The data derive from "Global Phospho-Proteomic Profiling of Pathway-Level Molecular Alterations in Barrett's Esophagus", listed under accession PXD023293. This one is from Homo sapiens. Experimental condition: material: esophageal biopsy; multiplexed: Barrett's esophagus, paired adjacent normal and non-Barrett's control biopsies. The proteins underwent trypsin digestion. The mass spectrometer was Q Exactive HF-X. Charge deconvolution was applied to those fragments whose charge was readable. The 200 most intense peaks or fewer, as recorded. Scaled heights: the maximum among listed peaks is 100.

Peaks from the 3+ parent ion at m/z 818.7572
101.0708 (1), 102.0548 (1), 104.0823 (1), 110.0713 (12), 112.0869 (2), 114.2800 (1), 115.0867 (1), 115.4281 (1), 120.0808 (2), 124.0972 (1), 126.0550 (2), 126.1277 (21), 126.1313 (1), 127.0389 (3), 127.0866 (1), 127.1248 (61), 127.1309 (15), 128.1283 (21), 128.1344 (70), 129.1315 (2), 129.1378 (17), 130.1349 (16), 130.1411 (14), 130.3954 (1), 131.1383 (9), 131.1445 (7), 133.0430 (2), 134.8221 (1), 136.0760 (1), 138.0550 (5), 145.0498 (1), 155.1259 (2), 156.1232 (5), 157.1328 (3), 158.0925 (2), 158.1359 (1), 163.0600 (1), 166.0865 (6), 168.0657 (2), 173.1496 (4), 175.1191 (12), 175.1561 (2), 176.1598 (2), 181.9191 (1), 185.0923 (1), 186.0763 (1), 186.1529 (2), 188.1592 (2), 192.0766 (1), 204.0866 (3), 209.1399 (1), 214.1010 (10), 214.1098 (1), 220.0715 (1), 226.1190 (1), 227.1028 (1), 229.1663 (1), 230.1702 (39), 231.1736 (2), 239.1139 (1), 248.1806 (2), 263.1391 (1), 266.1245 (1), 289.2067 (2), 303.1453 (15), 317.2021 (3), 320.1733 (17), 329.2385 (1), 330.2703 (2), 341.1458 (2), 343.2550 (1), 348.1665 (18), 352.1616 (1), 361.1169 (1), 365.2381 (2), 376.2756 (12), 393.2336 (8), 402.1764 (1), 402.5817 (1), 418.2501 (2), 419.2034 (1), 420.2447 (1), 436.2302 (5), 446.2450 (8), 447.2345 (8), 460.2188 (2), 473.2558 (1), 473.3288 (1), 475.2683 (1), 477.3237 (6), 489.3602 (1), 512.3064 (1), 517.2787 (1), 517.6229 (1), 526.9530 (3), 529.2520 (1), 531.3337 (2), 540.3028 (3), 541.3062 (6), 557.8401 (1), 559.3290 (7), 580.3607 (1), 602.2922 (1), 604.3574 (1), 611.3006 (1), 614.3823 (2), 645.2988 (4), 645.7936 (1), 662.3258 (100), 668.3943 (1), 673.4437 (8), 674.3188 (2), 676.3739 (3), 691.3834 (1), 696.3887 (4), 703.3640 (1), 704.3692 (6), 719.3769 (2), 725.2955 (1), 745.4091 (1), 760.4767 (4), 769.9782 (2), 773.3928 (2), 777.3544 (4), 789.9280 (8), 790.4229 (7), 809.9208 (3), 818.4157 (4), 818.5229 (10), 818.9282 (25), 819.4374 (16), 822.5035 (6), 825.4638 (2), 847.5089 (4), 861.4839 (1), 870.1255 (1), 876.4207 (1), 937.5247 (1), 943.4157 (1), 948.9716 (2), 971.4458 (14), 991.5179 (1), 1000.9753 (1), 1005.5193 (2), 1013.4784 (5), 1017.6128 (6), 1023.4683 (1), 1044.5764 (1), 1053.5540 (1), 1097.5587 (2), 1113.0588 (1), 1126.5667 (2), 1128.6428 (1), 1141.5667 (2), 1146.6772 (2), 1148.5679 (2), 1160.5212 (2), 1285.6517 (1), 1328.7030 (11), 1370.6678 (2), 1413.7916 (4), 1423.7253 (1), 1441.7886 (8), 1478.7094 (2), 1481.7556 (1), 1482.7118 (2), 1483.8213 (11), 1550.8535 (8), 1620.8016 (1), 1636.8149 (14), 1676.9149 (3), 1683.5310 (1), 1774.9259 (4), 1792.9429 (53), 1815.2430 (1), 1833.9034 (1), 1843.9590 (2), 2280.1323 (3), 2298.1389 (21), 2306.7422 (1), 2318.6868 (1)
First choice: (+229.16)-SELHC(+57.02)DK(+229.16)LHVDPENFR, 99%
Calculated mass: 2453.2527 Da | Precursor error: -1.2 ppm | Backbone bonds with an ion: 12 of 15 | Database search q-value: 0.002 | Specificity: one end was not made by the enzyme
Labelled peaks: Imm-E at 102.0548, Imm-H at 110.0713, Imm-R-NH3 at 112.0869, Imm-F at 120.0808, reporter ion at 126.1277, reporter ion at 126.1313, reporter ion at 127.1248, reporter ion at 127.1309, reporter ion at 128.1283, reporter ion at 128.1344, reporter ion at 129.1315, reporter ion at 129.1378, reporter ion at 130.1349, reporter ion at 130.1411, reporter ion at 131.1383, reporter ion at 131.1445, Imm-C(cam) at 133.0430, y1-NH3 at 158.0925, y1 at 175.1191, internal PE at 227.1028, intact tag at 230.1702, intact tag M+1 at 231.1736, a1 at 289.2067, b1 at 317.2021, internal PEN at 341.1458, internal HVD at 352.1616, a2 at 418.2501, y3-NH3 at 419.2034, y3 at 436.2302, b2 at 446.2450, a3 at 531.3337, b3 at 559.3290, y5-NH3 at 645.2988, y5 at 662.3258, a4 at 668.3943, b4 at 696.3887, y6 at 777.3544, b9²⁺ at 789.9280, b9²⁺ M+1 at 790.4229, y7 at 876.4207, b6 at 971.4458, y8 at 1013.4784, y9 at 1126.5667, b7 at 1328.7030, a8 at 1413.7916, b8 at 1441.7886, y10 at 1483.8213, b11-H2O at 1774.9259, b11 at 1792.9429, b15 at 2280.1323